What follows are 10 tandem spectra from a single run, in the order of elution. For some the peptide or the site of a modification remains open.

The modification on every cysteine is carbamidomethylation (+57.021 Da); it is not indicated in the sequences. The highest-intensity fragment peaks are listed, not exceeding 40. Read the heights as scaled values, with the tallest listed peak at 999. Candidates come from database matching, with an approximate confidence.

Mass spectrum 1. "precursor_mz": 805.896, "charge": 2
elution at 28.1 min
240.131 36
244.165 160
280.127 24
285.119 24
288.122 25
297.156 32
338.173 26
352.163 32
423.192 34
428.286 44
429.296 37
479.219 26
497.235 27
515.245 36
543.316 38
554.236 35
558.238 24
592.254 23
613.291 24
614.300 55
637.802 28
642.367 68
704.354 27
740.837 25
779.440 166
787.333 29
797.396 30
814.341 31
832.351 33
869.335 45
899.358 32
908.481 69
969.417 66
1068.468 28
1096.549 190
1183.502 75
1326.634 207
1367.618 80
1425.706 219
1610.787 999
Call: GQVTEGMEHVDALPK, confident, 99%
Mods: none
Explained intensity: 80%
Order not shown by the fragments: G1-Q2, G6-M7, A12-L13, P14-K15
Peak labels:
| m/z | ion |
|---|---|
| 244.165 | y2+ |
| 428.286 | y4+ |
| 543.316 | y5+ |
| 779.440 | y7+ |
| 908.481 | y8+ |
| 1096.549 | y10+ |
| 613.291 | y11++ |
| 1326.634 | y12+ |
| 1425.706 | y13+ |
| 515.245 | b5+ |
| 832.351 | b8+ |
| 969.417 | b9+ |
| 1068.468 | b10+ |
| 1183.502 | b11+ |
| 592.254 | b11++ |
| 1367.618 | b13+ |
| 704.354 | y13-H2O++ |
| 497.235 | b5-H2O+ |
| 814.341 | b8-H2O+ |
| 1610.787 | prec+ |
| 352.163 | internal-HVD |

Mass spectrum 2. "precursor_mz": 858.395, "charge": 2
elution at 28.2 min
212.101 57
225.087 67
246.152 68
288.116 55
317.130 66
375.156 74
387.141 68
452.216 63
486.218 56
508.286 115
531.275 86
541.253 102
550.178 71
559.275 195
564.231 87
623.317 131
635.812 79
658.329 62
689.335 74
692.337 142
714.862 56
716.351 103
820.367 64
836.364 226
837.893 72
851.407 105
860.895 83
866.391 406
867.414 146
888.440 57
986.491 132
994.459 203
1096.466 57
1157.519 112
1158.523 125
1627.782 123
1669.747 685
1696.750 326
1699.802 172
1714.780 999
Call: ASAESLYQGGEN[Deamidated]YVAR, fairly confident, 90%
Mods: deamidation on N12
Explained intensity: 29%
Order not shown by the fragments: A1-S5, G9-E11, Y13-V14, A15-R16
Peak labels:
| m/z | ion |
|---|---|
| 246.152 | y2+ |
| 508.286 | y4+ |
| 623.317 | y5+ |
| 866.391 | y8+ |
| 994.459 | y9+ |
| 1157.519 | y10+ |
| 635.812 | y11++ |
| 559.275 | b6+ |
| 212.101 | b3-H2O+ |
| 541.253 | b6-H2O+ |
| 531.275 | a6+ |
| 288.116 | internal-SAE |
| 1158.523 | y10+ 13C |

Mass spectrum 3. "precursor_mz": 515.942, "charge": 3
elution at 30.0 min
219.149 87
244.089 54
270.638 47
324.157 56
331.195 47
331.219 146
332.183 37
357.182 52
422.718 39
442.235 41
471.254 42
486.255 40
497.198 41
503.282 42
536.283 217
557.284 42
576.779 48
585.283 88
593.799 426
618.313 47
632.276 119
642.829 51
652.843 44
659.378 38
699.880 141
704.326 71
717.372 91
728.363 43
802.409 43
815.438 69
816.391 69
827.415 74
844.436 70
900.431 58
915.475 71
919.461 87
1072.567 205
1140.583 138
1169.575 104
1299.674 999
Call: FVLN[Deamidated]GAVVQNGDRR, fairly confident, 90%
Mods: deamidation on N4
Explained intensity: 54%
Order not shown by the fragments: G5-V7, V8-D12
Peak labels:
| m/z | ion |
|---|---|
| 331.219 | y2+ |
| 844.436 | y7+ |
| 422.718 | y7++ |
| 536.283 | y10++ |
| 593.799 | y11++ |
| 1299.674 | y12+ |
| 699.880 | y13++ |
| 827.415 | y7-NH3+ |
| 585.283 | y11-NH3++ |
| 219.149 | a2+ |

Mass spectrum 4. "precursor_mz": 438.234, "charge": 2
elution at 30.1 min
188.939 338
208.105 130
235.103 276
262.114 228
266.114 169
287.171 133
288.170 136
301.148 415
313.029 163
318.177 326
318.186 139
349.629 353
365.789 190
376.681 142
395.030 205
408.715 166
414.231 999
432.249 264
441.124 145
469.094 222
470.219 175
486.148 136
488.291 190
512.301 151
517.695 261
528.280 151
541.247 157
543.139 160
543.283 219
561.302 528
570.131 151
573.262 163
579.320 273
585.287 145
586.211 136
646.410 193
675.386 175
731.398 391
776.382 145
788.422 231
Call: no peptide assigned

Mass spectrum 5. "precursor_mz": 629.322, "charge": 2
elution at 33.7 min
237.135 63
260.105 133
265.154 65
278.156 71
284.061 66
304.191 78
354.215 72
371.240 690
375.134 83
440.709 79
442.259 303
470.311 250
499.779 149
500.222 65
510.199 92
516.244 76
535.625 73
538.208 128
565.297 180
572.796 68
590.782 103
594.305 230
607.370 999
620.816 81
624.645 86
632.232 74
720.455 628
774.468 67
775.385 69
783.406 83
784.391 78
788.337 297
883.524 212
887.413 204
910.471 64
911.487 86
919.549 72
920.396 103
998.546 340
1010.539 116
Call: AGMDYLHVPVR, confident, 99%
Mods: none
Explained intensity: 70%
Order not shown by the fragments: A1-G2, P9-R11
Peak labels:
| m/z | ion |
|---|---|
| 371.240 | y3+ |
| 470.311 | y4+ |
| 607.370 | y5+ |
| 304.191 | y5++ |
| 720.455 | y6+ |
| 883.524 | y7+ |
| 442.259 | y7++ |
| 998.546 | y8+ |
| 499.779 | y8++ |
| 565.297 | y9++ |
| 260.105 | b3+ |
| 375.134 | b4+ |
| 788.337 | b7+ |
| 887.413 | b8+ |
| 354.215 | y3-NH3+ |
| 620.816 | prec-NH3++ |
| 237.135 | internal-HV |

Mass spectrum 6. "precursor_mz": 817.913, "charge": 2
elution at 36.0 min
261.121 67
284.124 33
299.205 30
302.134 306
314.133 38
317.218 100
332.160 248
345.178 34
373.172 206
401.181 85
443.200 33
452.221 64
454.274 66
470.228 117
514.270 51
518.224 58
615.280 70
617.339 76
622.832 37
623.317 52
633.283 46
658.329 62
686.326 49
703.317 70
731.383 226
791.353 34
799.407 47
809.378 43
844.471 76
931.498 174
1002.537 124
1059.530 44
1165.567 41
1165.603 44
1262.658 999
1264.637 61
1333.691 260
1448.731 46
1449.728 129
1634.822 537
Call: SVDAPYASINYHIGK, tentative, 50%; SVDAPYASLNYHIGK, tentative, 50%
Peak labels (best match):
| m/z | ion |
|---|---|
| 317.218 | y3+ |
| 454.274 | y4+ |
| 617.339 | y5+ |
| 731.383 | y6+ |
| 844.471 | y7+ |
| 931.498 | y8+ |
| 1002.537 | y9+ |
| 1165.603 | y10+ |
| 1262.658 | y11+ |
| 1333.691 | y12+ |
| 1448.731 | y13+ |
| 302.134 | b3+ |
| 373.172 | b4+ |
| 470.228 | b5+ |
| 633.283 | b6+ |
| 791.353 | b8+ |
| 299.205 | y3-H2O+ |
| 622.832 | y11-H2O++ |
| 623.317 | y11-NH3++ |
| 284.124 | b3-H2O+ |
| 452.221 | b5-H2O+ |
| 615.280 | b6-H2O+ |
| 686.326 | b7-H2O+ |
| 345.178 | a4+ |
| 1634.822 | prec+ |
| 261.121 | internal-PY |
| 332.160 | internal-APY |

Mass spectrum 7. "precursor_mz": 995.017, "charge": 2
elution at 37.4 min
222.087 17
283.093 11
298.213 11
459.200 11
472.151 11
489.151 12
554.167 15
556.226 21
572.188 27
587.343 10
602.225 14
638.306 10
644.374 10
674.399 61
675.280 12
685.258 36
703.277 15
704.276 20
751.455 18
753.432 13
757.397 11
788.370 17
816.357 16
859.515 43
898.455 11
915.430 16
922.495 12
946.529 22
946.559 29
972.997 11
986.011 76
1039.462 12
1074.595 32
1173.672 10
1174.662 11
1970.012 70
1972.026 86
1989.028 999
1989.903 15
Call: EDDETLLVQSGKPVGVFR, fairly confident, 90%
Mods: none
Explained intensity: 76%
Order not shown by the fragments: E1-E4, T5-L6, G11-K12, P13-R18
Peak labels:
| m/z | ion |
|---|---|
| 674.399 | y6+ |
| 859.515 | y8+ |
| 946.559 | y9+ |
| 1074.595 | y10+ |
| 1173.672 | y11+ |
| 587.343 | y11++ |
| 489.151 | b4+ |
| 703.277 | b6+ |
| 816.357 | b7+ |
| 915.430 | b8+ |
| 572.188 | b5-H2O+ |
| 685.258 | b6-H2O+ |
| 675.280 | a6+ |
| 788.370 | a7+ |
| 986.011 | prec-H2O++ |
| 1989.028 | prec+ |

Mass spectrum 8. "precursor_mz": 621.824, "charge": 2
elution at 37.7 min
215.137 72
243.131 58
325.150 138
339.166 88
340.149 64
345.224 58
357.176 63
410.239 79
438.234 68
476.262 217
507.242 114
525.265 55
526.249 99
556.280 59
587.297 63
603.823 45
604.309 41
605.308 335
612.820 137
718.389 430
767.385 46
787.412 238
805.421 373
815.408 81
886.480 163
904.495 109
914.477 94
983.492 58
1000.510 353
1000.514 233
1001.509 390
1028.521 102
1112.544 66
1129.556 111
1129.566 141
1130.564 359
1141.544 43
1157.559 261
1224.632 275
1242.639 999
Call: no reliable match

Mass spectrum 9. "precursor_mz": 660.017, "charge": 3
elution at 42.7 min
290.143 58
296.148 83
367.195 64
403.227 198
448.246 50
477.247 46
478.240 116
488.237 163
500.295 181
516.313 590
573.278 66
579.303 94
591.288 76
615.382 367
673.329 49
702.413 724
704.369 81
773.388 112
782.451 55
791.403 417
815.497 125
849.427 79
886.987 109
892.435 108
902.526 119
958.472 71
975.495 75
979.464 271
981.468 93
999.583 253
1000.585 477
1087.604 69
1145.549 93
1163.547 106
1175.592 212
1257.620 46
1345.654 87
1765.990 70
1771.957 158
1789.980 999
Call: GMPELHNLSPSISVLLDR, confident, 99%
Mods: none
Explained intensity: 68%
Order not shown by the fragments: G1-M2, P3-E4, L5-L8, D17-R18
Peak labels:
| m/z | ion |
|---|---|
| 290.143 | y2+ |
| 403.227 | y3+ |
| 516.313 | y4+ |
| 615.382 | y5+ |
| 702.413 | y6+ |
| 815.497 | y7+ |
| 902.526 | y8+ |
| 999.583 | y9+ |
| 500.295 | y9++ |
| 782.451 | y14++ |
| 1789.980 | y16+ |
| 892.435 | b8+ |
| 979.464 | b9+ |
| 1163.547 | b11+ |
| 1771.957 | y16-H2O+ |
| 886.987 | y16-NH3++ |
| 1145.549 | b11-H2O+ |
| 573.278 | b11-H2O++ |
| 1345.654 | b13-H2O+ |
| 673.329 | b13-H2O++ |
| 477.247 | internal-PELH |
| 591.288 | internal-PELHN |
| 704.369 | internal-PELHNL |

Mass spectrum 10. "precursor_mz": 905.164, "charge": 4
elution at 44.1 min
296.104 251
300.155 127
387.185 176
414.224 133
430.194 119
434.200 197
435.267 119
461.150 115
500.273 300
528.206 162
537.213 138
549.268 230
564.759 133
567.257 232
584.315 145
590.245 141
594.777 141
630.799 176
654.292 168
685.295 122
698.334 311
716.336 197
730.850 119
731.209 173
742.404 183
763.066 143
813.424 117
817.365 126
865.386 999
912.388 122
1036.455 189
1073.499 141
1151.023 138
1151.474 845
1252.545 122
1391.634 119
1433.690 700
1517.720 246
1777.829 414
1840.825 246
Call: VTDAIDTFGGGTANLMNVCYGPLVN[Deamidated]GNPNSPYCK, fairly confident, 90%
Mods: deamidation on N25
Explained intensity: 62%
Order not shown by the fragments: V1-A4, D6-T7, F8-L15, M16-V18, C19-Y20, P22-V24, G26-N27, P28-N29, P31-K34
Peak labels:
| m/z | ion |
|---|---|
| 567.257 | y4+ |
| 654.292 | y5+ |
| 865.386 | y7+ |
| 1036.455 | y9+ |
| 1151.474 | y10+ |
| 730.850 | y13++ |
| 1517.720 | y14+ |
| 1840.825 | y16+ |
| 387.185 | b4+ |
| 500.273 | b5+ |
| 716.336 | b7+ |
| 1433.690 | b15+ |
| 1777.829 | b18+ |
| 912.388 | y16-NH3++ |
| 698.334 | b7-H2O+ |
| 300.155 | internal-DAI |
| 537.213 | internal-NVCY |

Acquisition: Species sampled: Caulobacter vibrioides NA1000. Conditions of this sample: strain: NA1000; material: whole cells. Protein cleavage by trypsin. Spectra from timsTOF Pro.